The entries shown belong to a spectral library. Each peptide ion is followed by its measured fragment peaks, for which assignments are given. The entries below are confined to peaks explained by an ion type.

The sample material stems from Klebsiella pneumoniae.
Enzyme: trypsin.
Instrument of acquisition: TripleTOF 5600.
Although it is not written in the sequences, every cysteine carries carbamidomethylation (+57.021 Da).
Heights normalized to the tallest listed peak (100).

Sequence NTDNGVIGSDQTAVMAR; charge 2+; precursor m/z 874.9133
> 158.092 4 "y1-NH3+"
> 175.119 23 "y1+"
> 199.072 9 "b2-NH3+"
> 216.098 13 "b2+"
> 246.157 12 "y2+"
> 287.100 6 "internal DNG"
> 331.125 6 "b3+"
> 377.195 7 "y3+"
> 502.182 10 "b5+"
> 584.235 21 "b6-NH3+"
> 776.406 41 "y7+"
> 891.450 9 "y8+"
> 1035.486 100 "y10+"
> 1148.570 86 "y11+"
How sure: 99%

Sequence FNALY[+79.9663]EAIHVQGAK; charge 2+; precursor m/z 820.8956
> 120.081 67 "immonium F"
> 129.102 15 "y1-H2O+"
> 130.087 11 "y1-NH3+"
> 136.076 12 "immonium Y"
> 147.113 18 "y1+"
> 216.042 12 "immonium Y(ph)"
> 262.119 100 "b2+"
> 275.171 14 "y3+"
> 333.156 66 "b3+"
> 357.123 15 "internal LY[+79.9663]"
> 386.203 17 "y4-NH3+"
> 403.230 19 "y4+"
> 502.298 16 "y5+"
> 639.358 45 "y6+"
> 752.441 18 "y7+"
> 823.475 19 "y8+"
> 952.515 15 "y9+"
How sure: 99%